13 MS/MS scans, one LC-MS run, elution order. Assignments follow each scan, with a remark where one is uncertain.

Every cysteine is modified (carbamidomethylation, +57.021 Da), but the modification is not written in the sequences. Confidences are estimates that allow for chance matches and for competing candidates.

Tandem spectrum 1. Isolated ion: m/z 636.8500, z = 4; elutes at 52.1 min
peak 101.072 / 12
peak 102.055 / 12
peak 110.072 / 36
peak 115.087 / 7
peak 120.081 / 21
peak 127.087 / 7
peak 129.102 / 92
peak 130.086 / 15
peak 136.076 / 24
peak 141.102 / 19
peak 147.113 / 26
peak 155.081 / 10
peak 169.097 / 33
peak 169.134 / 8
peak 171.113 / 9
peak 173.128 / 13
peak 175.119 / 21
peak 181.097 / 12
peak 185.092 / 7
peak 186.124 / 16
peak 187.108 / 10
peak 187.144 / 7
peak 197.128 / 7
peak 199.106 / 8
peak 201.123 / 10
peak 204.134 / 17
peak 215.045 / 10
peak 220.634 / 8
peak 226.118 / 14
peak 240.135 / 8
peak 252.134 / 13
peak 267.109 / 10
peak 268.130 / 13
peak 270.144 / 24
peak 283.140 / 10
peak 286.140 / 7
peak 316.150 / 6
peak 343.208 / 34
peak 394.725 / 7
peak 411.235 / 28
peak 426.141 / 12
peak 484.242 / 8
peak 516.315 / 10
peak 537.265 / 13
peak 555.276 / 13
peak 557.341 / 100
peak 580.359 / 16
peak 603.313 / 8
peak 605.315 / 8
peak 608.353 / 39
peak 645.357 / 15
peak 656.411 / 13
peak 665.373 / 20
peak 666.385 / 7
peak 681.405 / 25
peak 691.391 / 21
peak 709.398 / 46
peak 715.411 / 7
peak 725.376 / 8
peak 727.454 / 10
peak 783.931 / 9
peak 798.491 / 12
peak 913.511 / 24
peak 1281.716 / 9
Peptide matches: {"RSVPPATPATPTSPATVDAAVPGAGKK": "probable"}
Share of listed intensity explained: 58%
Protein's organism: Homo sapiens
Order taken from the database: R1-V3, P5-A6, P8-T10, P11-S13, P14-V17, P22-K26
Explained peaks: 557.34: y6, 129.10: y1-H2O, 709.40: b7, 608.35: b6, 343.21: b3, 411.24: int. PGAGK, 147.11: y1, 681.41: a7, 913.51: y10, 270.14: int. PAT, 691.39: b7-H2O, 580.36: a6, 130.09: y1-NH3, 226.12: int. PGA, 656.41: y7, 252.13: int. PAT-H2O, 268.13: int. PTS-H2O, 555.28: int. PATPTS, 798.49: y9, 727.45: y8, 283.14: int. PGAG, 1281.72: y14, 783.93: y17++, 220.63: b4++, 484.24: int. PATVD, 286.14: int. PTS, 394.73: b8-H2O++, 316.15: int. TVD

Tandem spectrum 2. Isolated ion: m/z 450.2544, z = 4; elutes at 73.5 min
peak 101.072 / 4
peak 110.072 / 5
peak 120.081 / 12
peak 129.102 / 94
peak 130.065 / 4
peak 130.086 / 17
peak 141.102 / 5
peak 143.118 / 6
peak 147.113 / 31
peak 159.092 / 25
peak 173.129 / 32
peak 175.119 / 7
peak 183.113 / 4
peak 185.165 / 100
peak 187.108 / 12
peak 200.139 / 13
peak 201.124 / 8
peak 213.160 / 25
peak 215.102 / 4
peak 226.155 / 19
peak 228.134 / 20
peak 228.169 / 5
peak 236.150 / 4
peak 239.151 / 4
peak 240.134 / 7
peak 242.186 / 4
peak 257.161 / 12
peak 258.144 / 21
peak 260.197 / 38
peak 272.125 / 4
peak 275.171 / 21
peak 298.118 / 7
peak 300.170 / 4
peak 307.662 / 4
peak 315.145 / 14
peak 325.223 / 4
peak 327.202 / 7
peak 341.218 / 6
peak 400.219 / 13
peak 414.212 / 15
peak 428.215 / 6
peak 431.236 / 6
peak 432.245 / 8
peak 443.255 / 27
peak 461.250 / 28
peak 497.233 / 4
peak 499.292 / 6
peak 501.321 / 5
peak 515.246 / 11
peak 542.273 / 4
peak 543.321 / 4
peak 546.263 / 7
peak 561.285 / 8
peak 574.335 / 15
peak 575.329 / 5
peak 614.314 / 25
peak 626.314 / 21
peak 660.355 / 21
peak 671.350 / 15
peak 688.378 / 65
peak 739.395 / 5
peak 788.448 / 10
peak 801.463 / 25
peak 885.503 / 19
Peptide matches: {"VKGDVDVSLPKVEGDLK": "secure"}
Share of listed intensity explained: 36%
Protein's organism: Homo sapiens
Order taken from the database: V1-K2, G3-D4, V7-L9, G14-D15
Explained peaks: 129.10: y1-H2O, 260.20: y2, 147.11: y1, 443.26: y8++, 614.31: b6, 626.31: int. PKVEGD, 660.36: y6, 885.50: y8, 130.09: y1-NH3, 400.22: b4, 788.45: y7, 432.25: y4, 561.29: y5, 499.29: b5, 228.17: b2, 325.22: int. PKV, 242.19: y2-H2O, 307.66: b6++, 272.13: int. GDV

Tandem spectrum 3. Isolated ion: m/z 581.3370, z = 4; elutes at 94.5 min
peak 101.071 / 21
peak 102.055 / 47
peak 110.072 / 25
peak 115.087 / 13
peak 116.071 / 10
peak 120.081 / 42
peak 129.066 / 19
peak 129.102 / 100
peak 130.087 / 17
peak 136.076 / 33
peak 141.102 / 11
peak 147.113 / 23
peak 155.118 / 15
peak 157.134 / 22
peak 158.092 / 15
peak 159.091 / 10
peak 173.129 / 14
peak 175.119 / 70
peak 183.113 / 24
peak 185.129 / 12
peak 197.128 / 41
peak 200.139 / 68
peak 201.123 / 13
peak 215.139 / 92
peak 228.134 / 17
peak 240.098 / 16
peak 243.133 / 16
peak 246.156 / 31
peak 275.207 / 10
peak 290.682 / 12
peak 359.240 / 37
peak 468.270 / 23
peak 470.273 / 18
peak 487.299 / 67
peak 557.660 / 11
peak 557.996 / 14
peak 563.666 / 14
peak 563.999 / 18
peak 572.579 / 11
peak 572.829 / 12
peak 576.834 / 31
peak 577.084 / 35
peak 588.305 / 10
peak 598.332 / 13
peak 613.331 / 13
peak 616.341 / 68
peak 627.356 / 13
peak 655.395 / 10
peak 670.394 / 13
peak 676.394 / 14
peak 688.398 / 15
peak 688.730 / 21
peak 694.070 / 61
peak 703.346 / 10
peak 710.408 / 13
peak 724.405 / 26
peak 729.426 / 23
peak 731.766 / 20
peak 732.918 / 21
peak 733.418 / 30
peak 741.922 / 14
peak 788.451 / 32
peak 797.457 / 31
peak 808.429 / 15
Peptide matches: {"ELALRNELIRQEKLEQLAR": "secure"}
Share of listed intensity explained: 49%
Order taken from the database: L4-K13
Explained peaks: 215.14: a2, 175.12: y1, 616.34: y5, 487.30: y4, 694.07: y17+++, 102.06: a1, 359.24: y3, 577.08: prec-NH3++++, 788.45: b13-H2O++, 246.16: y2, 797.46: b13++, 576.83: prec-H2O++++, 724.41: b12-H2O++, 729.43: y6, 157.13: int. LA-CO, 101.07: immonium Q, 731.77: y18+++, 243.13: b2, 808.43: b7-H2O, 158.09: y1-NH3, 670.39: y16+++, 627.36: y10-NH3++, 598.33: y5-H2O, 185.13: int. LA

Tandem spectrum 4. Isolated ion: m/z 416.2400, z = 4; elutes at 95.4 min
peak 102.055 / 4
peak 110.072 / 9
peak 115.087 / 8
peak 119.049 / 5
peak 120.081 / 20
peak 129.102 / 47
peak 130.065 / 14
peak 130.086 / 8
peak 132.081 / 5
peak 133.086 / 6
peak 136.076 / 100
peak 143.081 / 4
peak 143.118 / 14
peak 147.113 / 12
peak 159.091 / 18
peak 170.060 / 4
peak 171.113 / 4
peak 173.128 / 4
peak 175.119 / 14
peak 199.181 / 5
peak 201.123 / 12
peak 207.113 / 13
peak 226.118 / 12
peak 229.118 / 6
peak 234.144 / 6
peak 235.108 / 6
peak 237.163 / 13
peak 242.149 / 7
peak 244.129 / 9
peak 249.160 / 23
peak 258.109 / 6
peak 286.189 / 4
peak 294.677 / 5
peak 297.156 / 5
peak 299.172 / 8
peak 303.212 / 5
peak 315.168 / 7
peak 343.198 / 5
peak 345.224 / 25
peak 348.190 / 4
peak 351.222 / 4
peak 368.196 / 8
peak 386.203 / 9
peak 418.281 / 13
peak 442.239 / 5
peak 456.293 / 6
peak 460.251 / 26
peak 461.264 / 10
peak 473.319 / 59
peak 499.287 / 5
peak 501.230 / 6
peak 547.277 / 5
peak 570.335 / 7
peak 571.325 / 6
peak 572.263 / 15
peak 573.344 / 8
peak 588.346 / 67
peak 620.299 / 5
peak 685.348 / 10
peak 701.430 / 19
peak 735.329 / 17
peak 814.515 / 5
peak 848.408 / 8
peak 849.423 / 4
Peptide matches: {"IYADKAADIIDGLRK": "probable"}
Share of listed intensity explained: 62%
Protein's organism: Homo sapiens
Order taken from the database: I1-A3, D4-D8, G12-L13
Explained peaks: 136.08: immonium Y, 588.35: y5, 473.32: y4, 129.10: y1-H2O, 249.16: a2, 701.43: y6, 143.12: int. GL-CO, 237.16: y4++, 207.11: int. YA-CO, 147.11: y1, 201.12: int. DI-CO, 386.20: int. ADKA, 244.13: int. DK, 848.41: b8, 130.09: y1-NH3, 115.09: int. AA-CO, 315.17: int. ADK, 570.34: y5-H2O, 258.11: int. AAD, 229.12: int. DI, 235.11: int. YA, 456.29: y4-NH3, 571.33: y5-NH3, 294.68: y5++, 442.24: int. DGLR, 303.21: y2, 814.52: y7, 171.11: int. GL, 143.08: int. AA, 286.19: y2-NH3, 348.19: b3, 351.22: y6++

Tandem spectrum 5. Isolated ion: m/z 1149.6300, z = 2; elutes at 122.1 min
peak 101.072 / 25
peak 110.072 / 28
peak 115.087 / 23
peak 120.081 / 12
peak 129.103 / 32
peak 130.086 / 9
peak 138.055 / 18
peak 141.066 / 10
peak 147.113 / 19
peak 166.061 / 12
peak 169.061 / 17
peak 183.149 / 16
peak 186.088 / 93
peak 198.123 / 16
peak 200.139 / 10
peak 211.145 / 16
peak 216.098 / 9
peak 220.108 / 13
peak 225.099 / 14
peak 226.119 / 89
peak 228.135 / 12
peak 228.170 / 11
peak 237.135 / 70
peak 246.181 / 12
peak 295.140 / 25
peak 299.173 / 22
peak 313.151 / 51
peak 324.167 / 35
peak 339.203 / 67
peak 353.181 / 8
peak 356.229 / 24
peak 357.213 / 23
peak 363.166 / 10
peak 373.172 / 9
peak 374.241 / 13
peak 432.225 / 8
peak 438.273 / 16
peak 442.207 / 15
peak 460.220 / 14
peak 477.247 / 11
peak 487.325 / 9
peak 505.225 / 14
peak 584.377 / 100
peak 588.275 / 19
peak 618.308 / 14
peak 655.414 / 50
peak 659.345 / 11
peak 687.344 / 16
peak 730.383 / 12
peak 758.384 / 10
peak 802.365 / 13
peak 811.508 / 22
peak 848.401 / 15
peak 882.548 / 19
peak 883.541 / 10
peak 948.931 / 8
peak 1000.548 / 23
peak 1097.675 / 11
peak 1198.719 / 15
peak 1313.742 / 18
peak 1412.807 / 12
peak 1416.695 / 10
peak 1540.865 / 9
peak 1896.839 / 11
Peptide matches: {"ANLPQSFQVDTSKAGVAPLQVK": "secure"}
Share of listed intensity explained: 61%
Protein's organism: Homo sapiens
Order taken from the database: A1-N2, P4-F7, S12-K13, G15-V16
Explained peaks: 584.38: y5, 186.09: b2, 339.20: int. LPQ, 313.15: int. PQS, 655.41: y6, 129.10: y1-H2O, 101.07: immonium Q, 295.14: int. PQS-H2O, 356.23: y3-H2O, 357.21: y3-NH3, 1000.55: y19++, 811.51: y8, 299.17: b3, 882.55: y9, 588.28: int. PQSFQ, 147.11: y1, 1313.74: y13, 169.06: b2-NH3, 687.34: int. PQSFQV, 438.27: int. PLQV, 1198.72: y12, 460.22: int. PQSF, 374.24: y3, 246.18: y2, 228.14: int. AGV, 1412.81: y14, 120.08: immonium F, 228.17: y2-H2O, 1097.68: y11, 363.17: int. QSF, 758.38: b7, 487.33: y4, 130.09: y1-NH3, 1540.87: y15

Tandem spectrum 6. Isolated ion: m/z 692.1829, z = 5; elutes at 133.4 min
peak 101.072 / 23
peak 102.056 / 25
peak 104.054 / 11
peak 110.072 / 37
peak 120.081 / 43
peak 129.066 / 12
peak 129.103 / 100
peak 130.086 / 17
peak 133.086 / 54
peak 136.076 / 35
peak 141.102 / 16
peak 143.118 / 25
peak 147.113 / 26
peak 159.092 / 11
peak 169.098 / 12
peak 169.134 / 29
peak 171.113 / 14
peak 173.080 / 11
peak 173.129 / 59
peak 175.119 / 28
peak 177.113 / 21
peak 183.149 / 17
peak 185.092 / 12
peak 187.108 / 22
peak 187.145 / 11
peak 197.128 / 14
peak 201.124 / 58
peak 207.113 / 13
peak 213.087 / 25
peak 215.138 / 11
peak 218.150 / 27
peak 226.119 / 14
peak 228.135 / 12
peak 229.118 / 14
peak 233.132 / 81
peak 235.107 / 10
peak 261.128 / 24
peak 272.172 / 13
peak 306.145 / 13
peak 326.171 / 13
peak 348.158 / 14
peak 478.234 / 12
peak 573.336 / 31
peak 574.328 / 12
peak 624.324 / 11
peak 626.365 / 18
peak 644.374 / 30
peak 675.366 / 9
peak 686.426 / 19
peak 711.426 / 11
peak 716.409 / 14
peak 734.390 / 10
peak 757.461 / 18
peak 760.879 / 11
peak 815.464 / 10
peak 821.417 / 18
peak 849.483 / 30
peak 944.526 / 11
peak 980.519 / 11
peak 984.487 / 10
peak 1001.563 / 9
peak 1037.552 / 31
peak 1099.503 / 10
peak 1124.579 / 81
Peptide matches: {"RLTVSSLQESGLKVNQPASFAVSLNGAKGAIDAK": "uncertain"}
Explained peaks: 129.10: y1-H2O, 201.12: y2-NH3, 120.08: immonium F, 644.37: b6, 218.15: y2, 147.11: y1, 102.06: immonium E, 101.07: immonium Q, 626.37: b6-H2O, 757.46: b7, 130.09: y1-NH3, 574.33: y6, 944.53: y10

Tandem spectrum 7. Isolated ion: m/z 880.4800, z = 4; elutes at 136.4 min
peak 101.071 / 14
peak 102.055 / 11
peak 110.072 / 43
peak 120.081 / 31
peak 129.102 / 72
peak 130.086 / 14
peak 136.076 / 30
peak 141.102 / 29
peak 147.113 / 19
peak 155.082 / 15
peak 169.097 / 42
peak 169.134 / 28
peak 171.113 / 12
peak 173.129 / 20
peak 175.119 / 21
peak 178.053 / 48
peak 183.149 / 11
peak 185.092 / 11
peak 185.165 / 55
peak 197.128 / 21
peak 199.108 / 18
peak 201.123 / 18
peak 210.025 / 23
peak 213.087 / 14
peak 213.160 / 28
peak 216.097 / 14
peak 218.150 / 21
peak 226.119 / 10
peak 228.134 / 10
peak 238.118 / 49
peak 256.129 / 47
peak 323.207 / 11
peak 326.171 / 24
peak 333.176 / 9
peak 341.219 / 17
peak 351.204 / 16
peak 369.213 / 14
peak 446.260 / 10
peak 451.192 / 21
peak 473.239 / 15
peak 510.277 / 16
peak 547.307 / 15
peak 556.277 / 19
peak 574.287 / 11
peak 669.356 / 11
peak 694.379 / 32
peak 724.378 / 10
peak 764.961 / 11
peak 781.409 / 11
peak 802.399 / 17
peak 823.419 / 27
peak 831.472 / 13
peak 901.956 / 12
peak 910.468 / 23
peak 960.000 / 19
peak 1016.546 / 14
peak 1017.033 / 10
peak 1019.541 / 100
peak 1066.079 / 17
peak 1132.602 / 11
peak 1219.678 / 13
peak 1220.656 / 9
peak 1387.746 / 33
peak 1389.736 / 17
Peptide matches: {"VLPTHDASKVKASGPGLNTTGVPASLPVEFTIDAK at M+1": "probable"}
Share of listed intensity explained: 55%
Protein's organism: Homo sapiens
Order taken from the database: V1-L2, P3-G21, P23-L26, P27-V28
Explained peaks: 1019.54: y9, 129.10: y1-H2O, 185.17: a2, 238.12: int. PAS-H2O, 256.13: int. PAS, 110.07: immonium H, 1387.75: y13, 694.38: y6, 120.08: immonium F, 213.16: b2, 823.42: y7, 326.17: int. PVE, 451.19: int. PTHD, 218.15: y2, 147.11: y1, 201.12: y2-NH3, 1066.08: b22++, 510.28: y9++, 473.24: int. PVEF, 547.31: y5, 369.21: int. PASL, 130.09: y1-NH3, 216.10: int. ASG, 1016.55: b21++, 102.06: immonium E, 574.29: int. PVEFT, 446.26: y4, 333.18: y3

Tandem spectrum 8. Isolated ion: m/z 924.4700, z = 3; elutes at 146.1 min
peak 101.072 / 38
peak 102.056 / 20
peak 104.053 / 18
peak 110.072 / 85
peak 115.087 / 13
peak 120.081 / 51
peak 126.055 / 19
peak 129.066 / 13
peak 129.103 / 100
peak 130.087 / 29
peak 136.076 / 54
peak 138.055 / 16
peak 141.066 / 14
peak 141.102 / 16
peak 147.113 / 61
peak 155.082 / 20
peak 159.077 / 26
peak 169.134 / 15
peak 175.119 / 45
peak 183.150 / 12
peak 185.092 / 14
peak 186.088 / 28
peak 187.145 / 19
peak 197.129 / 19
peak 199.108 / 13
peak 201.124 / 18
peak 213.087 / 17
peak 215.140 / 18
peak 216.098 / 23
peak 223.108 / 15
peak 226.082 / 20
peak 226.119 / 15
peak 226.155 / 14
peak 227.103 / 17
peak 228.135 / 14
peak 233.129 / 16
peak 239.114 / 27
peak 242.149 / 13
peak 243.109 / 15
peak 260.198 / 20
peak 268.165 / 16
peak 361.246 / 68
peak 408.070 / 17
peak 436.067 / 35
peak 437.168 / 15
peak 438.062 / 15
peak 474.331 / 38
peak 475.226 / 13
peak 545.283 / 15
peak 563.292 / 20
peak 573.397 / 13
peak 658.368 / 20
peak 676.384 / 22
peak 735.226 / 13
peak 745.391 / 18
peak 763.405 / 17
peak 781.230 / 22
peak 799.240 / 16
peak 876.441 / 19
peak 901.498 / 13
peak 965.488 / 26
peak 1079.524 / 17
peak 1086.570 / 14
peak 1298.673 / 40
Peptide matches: {"HTGPGLLSMANQGQNTNNSQFVITLK at M+1": "probable"}
Share of listed intensity explained: 48%
Protein's organism: Homo sapiens
Order taken from the database: H1-T2, G3-L6, M9-A10, Q12-F21
Explained peaks: 129.10: y1-H2O, 110.07: immonium H, 361.25: y3, 147.11: y1, 120.08: immonium F, 474.33: y4, 101.07: immonium Q, 130.09: y1-NH3, 239.11: b2, 965.49: b10, 676.38: b7, 260.20: y2, 563.29: b6, 658.37: b7-H2O, 876.44: b9-H2O, 745.39: b8-H2O, 104.05: immonium M, 1079.52: b11, 763.41: b8, 268.17: int. PGL, 545.28: b6-H2O, 573.40: y5

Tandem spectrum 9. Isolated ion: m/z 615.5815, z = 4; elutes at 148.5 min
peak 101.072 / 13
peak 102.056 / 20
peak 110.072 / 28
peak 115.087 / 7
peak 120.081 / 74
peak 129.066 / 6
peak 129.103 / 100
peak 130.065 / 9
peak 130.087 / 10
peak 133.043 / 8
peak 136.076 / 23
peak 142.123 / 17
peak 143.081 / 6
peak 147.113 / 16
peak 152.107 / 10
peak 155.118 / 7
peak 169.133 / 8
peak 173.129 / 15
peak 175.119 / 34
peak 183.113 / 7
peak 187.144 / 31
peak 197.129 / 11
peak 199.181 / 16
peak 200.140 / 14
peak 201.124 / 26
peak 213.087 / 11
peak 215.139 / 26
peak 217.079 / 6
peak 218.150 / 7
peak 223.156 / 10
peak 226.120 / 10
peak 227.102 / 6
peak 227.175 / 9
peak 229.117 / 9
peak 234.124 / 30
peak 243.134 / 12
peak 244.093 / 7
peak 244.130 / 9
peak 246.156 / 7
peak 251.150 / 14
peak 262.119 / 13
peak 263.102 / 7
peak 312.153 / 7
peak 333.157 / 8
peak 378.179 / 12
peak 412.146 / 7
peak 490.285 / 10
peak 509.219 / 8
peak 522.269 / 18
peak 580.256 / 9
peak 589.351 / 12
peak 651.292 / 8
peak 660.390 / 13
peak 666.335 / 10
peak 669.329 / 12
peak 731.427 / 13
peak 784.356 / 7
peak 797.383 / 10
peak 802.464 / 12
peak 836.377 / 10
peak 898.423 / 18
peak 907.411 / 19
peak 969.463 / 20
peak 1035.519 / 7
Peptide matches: {"LTDLDKAQLLEIAKANAAAMCAK": "probable"}
Share of listed intensity explained: 39%
Protein's organism: Homo sapiens
Order taken from the database: L1-T2, D3-A13, N16-A17
Explained peaks: 129.10: y1-H2O, 187.14: a2, 201.12: y2-NH3, 215.14: b2, 102.06: immonium E, 907.41: y9, 147.11: y1, 200.14: y2-H2O, 101.07: immonium Q, 378.18: y3, 197.13: b2-H2O, 666.34: y13-NH3++, 836.38: y8, 130.09: y1-NH3, 580.26: y5, 133.04: immonium C(cam), 651.29: y6, 509.22: y4, 218.15: y2, 312.15: b3-H2O, 1035.52: y10

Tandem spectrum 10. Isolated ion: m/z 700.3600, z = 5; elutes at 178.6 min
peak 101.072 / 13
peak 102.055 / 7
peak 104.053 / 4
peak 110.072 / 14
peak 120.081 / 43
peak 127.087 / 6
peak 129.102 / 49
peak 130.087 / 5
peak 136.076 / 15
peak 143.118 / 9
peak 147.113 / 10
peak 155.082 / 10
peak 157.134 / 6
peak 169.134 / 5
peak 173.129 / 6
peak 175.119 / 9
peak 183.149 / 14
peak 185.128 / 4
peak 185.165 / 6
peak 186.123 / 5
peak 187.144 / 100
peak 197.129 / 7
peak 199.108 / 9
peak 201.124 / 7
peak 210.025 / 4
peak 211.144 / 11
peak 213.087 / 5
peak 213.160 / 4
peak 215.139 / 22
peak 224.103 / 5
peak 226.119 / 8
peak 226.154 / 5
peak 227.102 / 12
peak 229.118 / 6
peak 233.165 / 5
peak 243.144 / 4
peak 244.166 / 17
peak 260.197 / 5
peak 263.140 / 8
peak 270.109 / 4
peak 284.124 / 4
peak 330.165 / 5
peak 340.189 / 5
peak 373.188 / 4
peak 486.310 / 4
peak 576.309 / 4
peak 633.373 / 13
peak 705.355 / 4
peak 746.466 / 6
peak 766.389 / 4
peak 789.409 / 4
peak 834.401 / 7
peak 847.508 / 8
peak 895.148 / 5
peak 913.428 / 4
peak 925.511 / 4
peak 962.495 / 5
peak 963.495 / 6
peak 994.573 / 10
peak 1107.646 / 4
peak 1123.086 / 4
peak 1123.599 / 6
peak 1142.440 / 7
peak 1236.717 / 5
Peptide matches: {"TLDGPESNPLEVHEEPLSGKMEIFTLFNKPK at M+1": "probable"}
Share of listed intensity explained: 74%
Protein's organism: Homo sapiens
Order taken from the database: T1-L2, G4-N8, P9-V12, H13-E15, P16-M21, N28-K29
Explained peaks: 187.14: a2, 129.10: y1-H2O, 120.08: immonium F, 215.14: b2, 244.17: y2, 183.15: int. PL-CO, 110.07: immonium H, 633.37: y5, 227.10: int. PE, 211.14: int. PL, 147.11: y1, 994.57: y8, 155.08: int. GP, 199.11: int. PE-CO, 847.51: y7, 102.06: immonium E, 201.12: int. LS, 197.13: b2-H2O, 746.47: y6, 173.13: int. LS-CO, 127.09: int. GP-CO, 229.12: int. LD, 130.09: y1-NH3, 330.17: b3, 186.12: int. GK, 340.19: int. PLE, 1236.72: y10, 895.15: y23+++, 226.15: y2-H2O, 104.05: immonium M, 486.31: y4, 243.14: int. NK, 1107.65: y9, 284.12: int. GPE, 270.11: int. DGP, 925.51: y16++, 705.36: int. PLEVHE, 1123.09: y19++

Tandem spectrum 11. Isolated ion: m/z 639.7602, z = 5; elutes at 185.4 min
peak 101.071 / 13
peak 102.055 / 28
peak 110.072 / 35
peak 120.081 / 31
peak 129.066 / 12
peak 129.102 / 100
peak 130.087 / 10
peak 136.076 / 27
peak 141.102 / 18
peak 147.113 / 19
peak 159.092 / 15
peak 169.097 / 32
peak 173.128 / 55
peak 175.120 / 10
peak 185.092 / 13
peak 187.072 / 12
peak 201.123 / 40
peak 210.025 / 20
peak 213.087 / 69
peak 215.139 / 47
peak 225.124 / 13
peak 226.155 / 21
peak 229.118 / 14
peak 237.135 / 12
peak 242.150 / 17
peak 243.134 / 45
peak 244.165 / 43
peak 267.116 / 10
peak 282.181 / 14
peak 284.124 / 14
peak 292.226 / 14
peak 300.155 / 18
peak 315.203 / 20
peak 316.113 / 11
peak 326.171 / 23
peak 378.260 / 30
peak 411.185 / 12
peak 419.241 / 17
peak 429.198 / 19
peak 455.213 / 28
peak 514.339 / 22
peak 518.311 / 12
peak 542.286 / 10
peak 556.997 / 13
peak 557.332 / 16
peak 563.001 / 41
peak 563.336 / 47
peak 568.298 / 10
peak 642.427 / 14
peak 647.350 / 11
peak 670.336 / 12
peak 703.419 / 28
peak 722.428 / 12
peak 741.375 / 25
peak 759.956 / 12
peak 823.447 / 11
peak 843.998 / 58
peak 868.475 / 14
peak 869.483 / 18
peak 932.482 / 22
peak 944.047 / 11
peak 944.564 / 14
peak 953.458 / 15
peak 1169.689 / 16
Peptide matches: {"LEGELQAPDLELSLPAIHVEGLDIKAKAPK": "secure"}
Share of listed intensity explained: 60%
Protein's organism: Homo sapiens
Order taken from the database: L1-E2, P8-D9, L10-L14, P15-A16, I17-V19, E20-D23, A26-K27
Explained peaks: 129.10: y1-H2O, 844.00: y16++, 215.14: a2, 563.34: y16+++ isotope, 243.13: b2, 244.17: y2, 563.00: y16+++, 110.07: immonium H, 378.26: y7++, 102.06: immonium E, 455.21: int. PDLE, 741.38: b7, 326.17: int. PDL, 514.34: y5, 226.16: y2-H2O, 315.20: y3, 147.11: y1, 429.20: b4, 300.16: b3, 419.24: int. PAIH, 1169.69: y11, 953.46: b9, 282.18: int. LPA, 642.43: y6, 284.12: int. APD, 101.07: immonium Q, 225.12: b2-H2O, 518.31: int. PAIHV, 411.19: b4-H2O, 670.34: b6, 759.96: y14++, 647.35: int. PAIHVE, 316.11: int. EGE, 130.09: y1-NH3, 568.30: int. PDLEL, 542.29: b5

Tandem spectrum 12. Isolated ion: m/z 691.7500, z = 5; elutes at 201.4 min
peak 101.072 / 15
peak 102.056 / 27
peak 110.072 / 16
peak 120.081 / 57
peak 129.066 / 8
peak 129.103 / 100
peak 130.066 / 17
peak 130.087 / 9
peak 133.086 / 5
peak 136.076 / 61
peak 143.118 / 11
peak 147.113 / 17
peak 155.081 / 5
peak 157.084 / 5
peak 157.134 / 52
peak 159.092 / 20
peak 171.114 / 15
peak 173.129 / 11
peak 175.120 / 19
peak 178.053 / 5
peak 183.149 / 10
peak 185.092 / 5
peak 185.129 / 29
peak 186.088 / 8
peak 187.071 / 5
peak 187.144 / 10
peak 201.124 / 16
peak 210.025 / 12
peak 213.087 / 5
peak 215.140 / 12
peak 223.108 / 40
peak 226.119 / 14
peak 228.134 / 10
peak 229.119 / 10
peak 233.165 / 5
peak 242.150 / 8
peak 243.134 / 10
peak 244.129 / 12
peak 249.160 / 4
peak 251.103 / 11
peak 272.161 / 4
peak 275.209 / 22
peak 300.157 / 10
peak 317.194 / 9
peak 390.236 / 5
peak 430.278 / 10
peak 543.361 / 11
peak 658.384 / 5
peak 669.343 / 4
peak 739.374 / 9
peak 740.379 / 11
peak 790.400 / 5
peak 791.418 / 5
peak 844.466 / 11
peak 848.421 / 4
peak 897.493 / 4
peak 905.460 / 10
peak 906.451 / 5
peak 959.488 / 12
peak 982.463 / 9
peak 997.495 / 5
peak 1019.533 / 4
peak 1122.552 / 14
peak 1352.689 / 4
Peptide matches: {"LASYLDKVQALEEANNDLENKIQDWYDKK at M+1": "probable", "LASYLDKVQ[+0.9840]ALEEANNDLENKIQDWYDKK": "outside chance"}
Share of listed intensity explained: 45%
Protein's organism: Homo sapiens
Order taken from the database: L1-A2, Y4-K7, V8-E13, A14-D17, L18-E19, N20-I22, Q23-D24, W25-Y26
Explained peaks under the best match: 129.10: y1-H2O, 136.08: immonium Y, 157.13: a2, 185.13: b2, 102.06: immonium E, 275.21: y2, 159.09: immonium W, 147.11: y1, 101.07: immonium Q, 740.38: y5 isotope, 739.37: y5, 982.46: y7, 130.09: y1-NH3, 390.24: y3, 790.40: y12++, 791.42: b7, 997.50: y16++, 272.16: b3, 669.34: y10++

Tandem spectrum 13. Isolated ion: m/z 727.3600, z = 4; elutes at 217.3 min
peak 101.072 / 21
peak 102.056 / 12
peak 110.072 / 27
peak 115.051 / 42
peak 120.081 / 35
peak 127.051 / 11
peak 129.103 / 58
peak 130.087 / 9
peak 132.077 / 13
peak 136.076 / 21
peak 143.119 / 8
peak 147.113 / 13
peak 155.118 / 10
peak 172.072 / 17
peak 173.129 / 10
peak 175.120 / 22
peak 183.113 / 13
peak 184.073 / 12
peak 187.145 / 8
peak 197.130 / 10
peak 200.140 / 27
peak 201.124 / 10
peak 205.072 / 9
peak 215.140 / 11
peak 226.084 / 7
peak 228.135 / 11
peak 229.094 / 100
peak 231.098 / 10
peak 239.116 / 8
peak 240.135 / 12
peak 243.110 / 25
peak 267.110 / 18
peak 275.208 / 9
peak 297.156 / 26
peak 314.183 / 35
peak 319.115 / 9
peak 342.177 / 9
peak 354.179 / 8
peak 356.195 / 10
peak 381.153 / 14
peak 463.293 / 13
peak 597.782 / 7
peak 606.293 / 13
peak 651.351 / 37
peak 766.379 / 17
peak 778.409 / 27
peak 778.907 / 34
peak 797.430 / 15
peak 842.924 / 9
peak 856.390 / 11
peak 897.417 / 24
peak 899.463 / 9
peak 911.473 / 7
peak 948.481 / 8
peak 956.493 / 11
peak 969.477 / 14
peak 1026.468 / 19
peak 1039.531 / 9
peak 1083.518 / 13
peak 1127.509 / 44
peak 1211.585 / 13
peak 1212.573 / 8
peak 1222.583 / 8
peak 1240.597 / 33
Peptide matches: {"GGNIGDGGGAADRVINQILTEMDGMSTKK at M+1": "probable"}
Share of listed intensity explained: 49%
Protein's organism: Homo sapiens
Order taken from the database: G5-I18, G24-M25, S26-T27
Explained peaks: 229.09: b3, 129.10: y1-H2O, 1127.51: y10, 115.05: b2, 651.35: y6, 314.18: a4, 1240.60: y11, 243.11: int. GGGA, 897.42: y8, 101.07: immonium Q, 1026.47: y9, 766.38: y7, 172.07: int. GGG, 463.29: y4, 147.11: y1, 102.06: immonium E, 356.20: int. INQ, 130.09: y1-NH3, 275.21: y2, 342.18: b4, 1222.58: y11-H2O

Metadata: Material from Homo sapiens was analysed. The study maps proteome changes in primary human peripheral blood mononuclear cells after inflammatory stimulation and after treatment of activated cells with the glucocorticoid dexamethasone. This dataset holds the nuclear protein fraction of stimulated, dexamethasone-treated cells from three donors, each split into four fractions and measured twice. Digest: trypsin. Precursors were fragmented using HCD.